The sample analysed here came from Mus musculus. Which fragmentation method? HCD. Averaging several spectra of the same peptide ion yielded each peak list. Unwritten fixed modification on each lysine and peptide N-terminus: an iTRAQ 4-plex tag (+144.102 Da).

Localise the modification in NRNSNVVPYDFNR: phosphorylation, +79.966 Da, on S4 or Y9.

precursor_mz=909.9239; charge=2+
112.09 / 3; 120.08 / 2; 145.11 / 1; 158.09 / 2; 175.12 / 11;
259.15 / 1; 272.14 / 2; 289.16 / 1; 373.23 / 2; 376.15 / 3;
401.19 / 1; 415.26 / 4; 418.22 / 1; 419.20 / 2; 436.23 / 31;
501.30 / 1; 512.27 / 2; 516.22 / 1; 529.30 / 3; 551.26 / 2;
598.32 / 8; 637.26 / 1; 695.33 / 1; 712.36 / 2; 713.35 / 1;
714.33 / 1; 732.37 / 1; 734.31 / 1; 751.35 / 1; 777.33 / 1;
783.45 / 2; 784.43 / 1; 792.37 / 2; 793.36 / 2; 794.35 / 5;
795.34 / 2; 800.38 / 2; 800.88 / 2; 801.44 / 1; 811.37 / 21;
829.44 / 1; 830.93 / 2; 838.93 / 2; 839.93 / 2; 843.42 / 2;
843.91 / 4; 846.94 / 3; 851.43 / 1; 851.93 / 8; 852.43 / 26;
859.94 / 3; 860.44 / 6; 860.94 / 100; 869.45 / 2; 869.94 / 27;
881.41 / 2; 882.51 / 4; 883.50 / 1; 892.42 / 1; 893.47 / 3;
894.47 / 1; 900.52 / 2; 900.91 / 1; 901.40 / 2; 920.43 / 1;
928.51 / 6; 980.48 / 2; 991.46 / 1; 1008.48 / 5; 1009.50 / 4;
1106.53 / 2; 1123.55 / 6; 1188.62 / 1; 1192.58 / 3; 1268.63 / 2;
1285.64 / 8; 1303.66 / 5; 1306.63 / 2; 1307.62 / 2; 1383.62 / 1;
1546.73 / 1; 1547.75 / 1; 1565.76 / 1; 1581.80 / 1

y6 at 811.37, b7 at 1008.48 and y9 at 1123.55 will fit S4 but will not fit Y9. Answer: S4 (NRNS[+79.9663]NVVPYDFNR).

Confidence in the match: 99%
What each peak is:
860.94 → precursor-H3PO4^2
436.23 → y3
811.37 → y6
175.12 → y1
1285.64 → b10-H3PO4
598.32 → b4-H3PO4
1123.55 → y9
1008.48 → b7
794.35 → y6-NH3
415.26 → b2
1009.50 → y8
376.15 → int PYD
1192.58 → y10-H3PO4
112.09 → imm. R-NH3
529.30 → b3
1307.62 → y11-H3PO4 isotope
272.14 → y2-NH3
901.40 → precursor-NH3^2
793.36 → y6-H2O
1306.63 → y11-H3PO4
419.20 → y3-NH3
712.36 → b5-H3PO4
551.26 → y4
795.34 → y6-NH3 isotope
120.08 → imm. F
512.27 → b3-NH3
158.09 → y1-NH3
1106.53 → y9-NH3
980.48 → a7
1547.75 → b12-H3PO4 isotope
637.26 → y10-NH3^2
418.22 → y3-H2O
501.30 → a3
289.16 → y2
991.46 → b7-NH3
145.11 → intact tag
1546.73 → b12-H3PO4
892.42 → y7-H2O
1383.62 → b10
900.91 → precursor-H2O^2
714.33 → y5
259.15 → b1